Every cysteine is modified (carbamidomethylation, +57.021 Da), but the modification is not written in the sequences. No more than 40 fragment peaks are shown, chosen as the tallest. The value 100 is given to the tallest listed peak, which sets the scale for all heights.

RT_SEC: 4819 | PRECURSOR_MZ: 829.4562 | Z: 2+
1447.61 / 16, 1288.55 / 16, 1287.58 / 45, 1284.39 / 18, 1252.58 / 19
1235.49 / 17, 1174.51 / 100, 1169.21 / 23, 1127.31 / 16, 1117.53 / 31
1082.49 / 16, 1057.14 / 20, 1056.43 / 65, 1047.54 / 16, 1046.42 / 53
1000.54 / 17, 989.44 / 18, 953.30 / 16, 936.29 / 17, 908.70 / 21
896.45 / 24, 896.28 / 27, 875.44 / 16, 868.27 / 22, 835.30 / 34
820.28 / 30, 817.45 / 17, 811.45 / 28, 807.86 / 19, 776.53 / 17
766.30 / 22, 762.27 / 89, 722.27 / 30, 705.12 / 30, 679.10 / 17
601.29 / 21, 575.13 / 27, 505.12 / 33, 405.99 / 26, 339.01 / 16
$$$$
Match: TLGVIGAGNIGSIVCAR
P(correct): 99%
PTMs: only the fixed ones | Bonds covered: 11 of 16 | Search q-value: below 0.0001 | Residues the ladder does not order: T1-L2, G3-V4, S12-I13, C15-R17
Annotated peaks: {"405.99": "y3", "505.12": "y4", "601.29": "y5-NH3", "705.12": "y6", "722.27": "y15 2+", "762.27": "y7", "766.30": "b9-NH3", "820.28": "prec-H2O 2+", "875.44": "y8", "896.28": "b10", "953.30": "b11", "989.44": "y9", "1046.42": "y10", "1047.54": "y10 13C", "1117.53": "y11", "1174.51": "y12", "1235.49": "b14-NH3", "1252.58": "b14", "1287.58": "y13", "1288.55": "y13 13C"}

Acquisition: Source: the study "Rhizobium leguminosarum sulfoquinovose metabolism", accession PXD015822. The material is from Rhizobium cf. leguminosarum. Experimental condition: material: whole cell lysate; treatment: sulfoquinovose. The protease used was trypsin. Instrument: LTQ Orbitrap Elite (fragmentation by CID). Fragments were measured at unit resolution, so match them within 0.5 m/z.